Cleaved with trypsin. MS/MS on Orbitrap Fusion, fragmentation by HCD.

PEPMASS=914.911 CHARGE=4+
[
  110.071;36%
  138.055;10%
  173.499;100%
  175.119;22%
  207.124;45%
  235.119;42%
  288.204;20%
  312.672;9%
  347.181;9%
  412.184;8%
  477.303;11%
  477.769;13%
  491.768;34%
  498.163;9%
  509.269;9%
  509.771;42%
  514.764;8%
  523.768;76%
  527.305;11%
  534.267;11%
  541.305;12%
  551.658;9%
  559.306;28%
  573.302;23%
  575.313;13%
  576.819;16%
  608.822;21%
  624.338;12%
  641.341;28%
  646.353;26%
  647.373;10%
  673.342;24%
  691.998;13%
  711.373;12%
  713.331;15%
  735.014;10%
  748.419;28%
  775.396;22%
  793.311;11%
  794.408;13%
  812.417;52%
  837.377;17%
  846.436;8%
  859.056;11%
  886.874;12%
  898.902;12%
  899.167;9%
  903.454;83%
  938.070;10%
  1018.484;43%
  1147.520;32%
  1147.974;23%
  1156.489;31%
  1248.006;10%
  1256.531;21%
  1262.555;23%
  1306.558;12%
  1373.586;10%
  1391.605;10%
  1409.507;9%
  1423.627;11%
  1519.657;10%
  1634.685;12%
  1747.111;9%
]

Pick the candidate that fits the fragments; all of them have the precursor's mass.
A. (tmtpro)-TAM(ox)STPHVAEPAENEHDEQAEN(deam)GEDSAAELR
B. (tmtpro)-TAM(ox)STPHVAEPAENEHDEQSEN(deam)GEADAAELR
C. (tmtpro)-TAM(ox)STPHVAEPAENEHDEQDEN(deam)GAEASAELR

(tmtpro)-TAM(ox)STPHVAEPAENEHDEQDEN(deam)GAEASAELR, option C. The counts of b and y ions that match are 17 for A, 16 for B and 24 for C.

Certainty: 99%
Interpreted peaks:
903.454: y9
523.768: b7²⁺
812.417: b5
207.124: int. PH-CO
1018.484: y10
235.119: int. PH
110.071: immonium H
1147.520: y11
1156.489: y21²⁺
748.419: b5-CH4SO
646.353: y6
673.342: b10²⁺
1262.555: y12
573.302: b8²⁺
1147.974: y21-NH3²⁺
775.396: y7
175.119: y1
608.822: b9²⁺
1256.531: y23²⁺
288.204: y2
837.377: b20³⁺
713.331: b17³⁺
794.408: b5-H2O
575.313: y5
624.338: b3
711.373: b4
1634.685: y15
477.303: b2
534.267: int. PHVAE
1248.006: y23-NH3²⁺
1519.657: y14
1373.586: y13-NH3
647.373: b4-CH4SO
412.184: int. PAEN
514.764: b7-H2O²⁺
846.436: y8